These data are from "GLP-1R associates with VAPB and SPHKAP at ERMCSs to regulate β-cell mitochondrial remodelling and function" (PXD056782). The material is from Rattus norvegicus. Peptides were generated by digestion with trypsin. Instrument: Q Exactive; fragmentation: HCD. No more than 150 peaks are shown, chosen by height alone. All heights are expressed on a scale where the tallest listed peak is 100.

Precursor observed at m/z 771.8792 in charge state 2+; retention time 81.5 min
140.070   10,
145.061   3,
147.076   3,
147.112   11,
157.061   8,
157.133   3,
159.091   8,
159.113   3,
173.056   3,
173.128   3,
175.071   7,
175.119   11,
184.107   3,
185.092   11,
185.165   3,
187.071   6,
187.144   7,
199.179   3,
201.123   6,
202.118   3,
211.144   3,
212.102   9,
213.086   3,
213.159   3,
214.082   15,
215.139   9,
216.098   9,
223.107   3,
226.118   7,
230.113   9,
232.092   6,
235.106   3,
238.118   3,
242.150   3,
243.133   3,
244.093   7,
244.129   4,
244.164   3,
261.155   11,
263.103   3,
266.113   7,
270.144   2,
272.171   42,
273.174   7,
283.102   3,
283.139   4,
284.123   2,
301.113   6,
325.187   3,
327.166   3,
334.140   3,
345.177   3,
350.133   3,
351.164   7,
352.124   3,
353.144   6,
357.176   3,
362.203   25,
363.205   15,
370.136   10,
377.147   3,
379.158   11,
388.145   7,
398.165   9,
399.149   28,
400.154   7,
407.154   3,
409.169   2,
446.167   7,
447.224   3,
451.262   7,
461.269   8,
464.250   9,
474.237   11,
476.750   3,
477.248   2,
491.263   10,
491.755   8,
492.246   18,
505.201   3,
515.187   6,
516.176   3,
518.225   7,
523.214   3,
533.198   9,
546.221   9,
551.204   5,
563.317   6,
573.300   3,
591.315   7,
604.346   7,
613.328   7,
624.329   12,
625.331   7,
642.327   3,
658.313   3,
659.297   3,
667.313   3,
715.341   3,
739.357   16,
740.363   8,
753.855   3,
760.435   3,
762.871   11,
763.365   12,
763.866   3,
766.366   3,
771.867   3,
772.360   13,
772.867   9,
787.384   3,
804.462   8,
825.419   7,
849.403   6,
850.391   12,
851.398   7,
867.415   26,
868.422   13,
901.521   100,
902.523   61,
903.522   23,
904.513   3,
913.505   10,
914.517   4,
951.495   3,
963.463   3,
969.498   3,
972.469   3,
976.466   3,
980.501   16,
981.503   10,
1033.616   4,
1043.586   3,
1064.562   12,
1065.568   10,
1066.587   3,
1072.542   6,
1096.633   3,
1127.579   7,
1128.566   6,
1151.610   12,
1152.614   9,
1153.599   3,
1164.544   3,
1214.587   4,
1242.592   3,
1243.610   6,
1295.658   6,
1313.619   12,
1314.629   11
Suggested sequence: QTADFLQDYVTNK
ID confidence: 99%
Mods: none
Formula: C68H103N17O24
Precursor error: +5.0 ppm
Matched intensity: 31%
Cleavages seen: 11 of 12
Taxon: Rattus norvegicus
Labelled peaks:
ion	m/z
b4-NH3	399.149
y7	867.415
y3	362.203
y8	980.501
y6	739.357
y7 isotope	868.422
parent-NH3^2	763.365
y5	624.329
y7-NH3	850.391
y11	1313.619
y2	261.155
parent-H2O^2	762.871
y1	147.112
y11 isotope	1314.629
y8 isotope	981.503
b2-H2O	212.102
b4-H2O	398.165
b5-NH3	546.221
b2	230.113
y6 isotope	740.363
y4	461.269
y9	1127.579
y7-NH3 isotope	851.398
b4-NH3 isotope	400.154
y5 isotope	625.331
y7-H2O	849.403
b3-H2O	283.139
y2-NH3	244.129
a2	202.118
y10	1242.592
int ADF	334.140
int QDY	407.154
parent-NH3^2 isotope	763.866
b6-H2O	658.313
int ADFL	447.224
y8-NH3	963.463
parent^2	771.867
y3-NH3	345.177
int LQD	357.176
b2-NH3	213.086
b6-NH3	659.297
b3-NH3	284.123